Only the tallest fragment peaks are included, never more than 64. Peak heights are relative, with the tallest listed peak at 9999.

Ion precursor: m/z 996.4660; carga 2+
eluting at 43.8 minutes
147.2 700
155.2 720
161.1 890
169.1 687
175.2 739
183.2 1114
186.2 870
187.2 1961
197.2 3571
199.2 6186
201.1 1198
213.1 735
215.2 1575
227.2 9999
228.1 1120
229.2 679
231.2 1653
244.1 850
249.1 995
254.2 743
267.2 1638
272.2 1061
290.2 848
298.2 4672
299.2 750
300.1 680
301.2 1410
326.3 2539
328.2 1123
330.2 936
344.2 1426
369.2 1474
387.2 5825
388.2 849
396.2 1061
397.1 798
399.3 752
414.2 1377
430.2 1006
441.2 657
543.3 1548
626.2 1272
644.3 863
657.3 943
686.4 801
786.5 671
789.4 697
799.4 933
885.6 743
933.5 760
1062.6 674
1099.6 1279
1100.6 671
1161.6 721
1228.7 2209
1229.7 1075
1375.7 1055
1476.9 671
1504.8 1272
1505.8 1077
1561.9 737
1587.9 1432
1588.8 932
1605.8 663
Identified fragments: 161.1: y2 +AA; 290.2: y3 +E; 387.2: y4 +P; 215.2: b2 +LT; 344.2: b3 +E; 686.4: b6 +VEN; 799.4: b7 +L; 1099.6: b9 +YH; 1228.7: b10 +E; 1375.7: b11 +F; 1504.8: b12 +E; 1605.8: b13 +T; 272.2: y3-H2O; 369.2: y4-H2O; 197.2: b2-H2O; 326.3: b3-H2O; 187.2: a2; 388.2: y4 13C; 1100.6: b9 13C; 1229.7: b10 13C; 1505.8: b12 13C
Proposed peptide: LTEVENLYHEFETPEAA
Confidence in the match: 0.99
Other contenders: none in contention
Mods: none | Chemical formula: C89H130N20O32 | Mass error: +0.7 ppm | Matched intensity: 36% | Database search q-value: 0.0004 | Source protein: Nucleolar protein 58 (413935, A0A7M7GVE0) | Species: Apis mellifera | Specificity: one end was not made by the enzyme

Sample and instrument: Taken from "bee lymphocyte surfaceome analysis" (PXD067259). The sample derives from Apis mellifera. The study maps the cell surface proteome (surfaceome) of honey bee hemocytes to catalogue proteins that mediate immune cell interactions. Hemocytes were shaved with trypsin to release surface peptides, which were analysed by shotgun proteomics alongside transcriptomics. The sample: material: hemocytes; extract: cell-surface tryptic shaving peptides. Protease used: trypsin. Recorded with HCD fragmentation (instrument: Orbitrap Exploris 240). Fragment tolerance: 0.5 m/z.